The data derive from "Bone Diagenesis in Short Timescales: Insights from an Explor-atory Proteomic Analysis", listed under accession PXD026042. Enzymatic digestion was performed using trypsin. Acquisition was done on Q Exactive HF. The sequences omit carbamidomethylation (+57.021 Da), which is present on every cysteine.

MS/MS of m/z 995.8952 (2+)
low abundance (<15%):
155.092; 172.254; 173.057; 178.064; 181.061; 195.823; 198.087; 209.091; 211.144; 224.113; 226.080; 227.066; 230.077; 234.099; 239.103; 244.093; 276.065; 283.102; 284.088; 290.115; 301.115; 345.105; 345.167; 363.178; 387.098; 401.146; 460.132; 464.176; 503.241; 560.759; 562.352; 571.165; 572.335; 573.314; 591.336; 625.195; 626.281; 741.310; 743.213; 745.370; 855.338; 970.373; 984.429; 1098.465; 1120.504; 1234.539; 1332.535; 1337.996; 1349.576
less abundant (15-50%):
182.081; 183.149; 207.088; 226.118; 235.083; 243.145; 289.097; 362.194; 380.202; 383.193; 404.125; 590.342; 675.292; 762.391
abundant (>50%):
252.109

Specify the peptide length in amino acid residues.
It contains 17 residues.

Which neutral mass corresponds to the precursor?
Subtract 1.00728 from the m/z and multiply the result by 2: 1989.776 Da.

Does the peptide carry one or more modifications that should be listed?
The answer is no.

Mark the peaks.
int GD 173.06
y1 182.08
int PI-CO 183.15
int PI 211.14
a2 224.11
int DN 230.08
b2-H2O 234.10
b2-NH3 235.08
y2 239.10
int NK 243.15
int DQ 244.09
b2 252.11
int DC 276.07
int CQ 289.10
int GDQ 301.12
int DDN 345.11
b3-H2O 362.19
b3-NH3 363.18
b3 380.20
int PIGD 383.19
int DCQ 404.13
int DDND 460.13
y4-H2O 464.18
b9++ 503.24
b10++ 560.76
b5-H2O 572.34
b5-NH3 573.31
b5 590.34
y5-NH3 625.20
int PIGDQD 626.28
b12++ 675.29
b7-NH3 745.37
b7 762.39
b10 1120.50
b11 1234.54
b12-NH3 1332.54
b12 1349.58

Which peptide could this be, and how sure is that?
1) HNKPIGDQDDNDCQDGY [0.99]

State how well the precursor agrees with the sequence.
The theoretical value, m/z 995.8952, yields a relative error of 0.0 ppm.

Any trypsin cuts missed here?
Missed cleavages: none.

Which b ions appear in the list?
b2, b3, b5, b7, b9, b10, b11 and b12.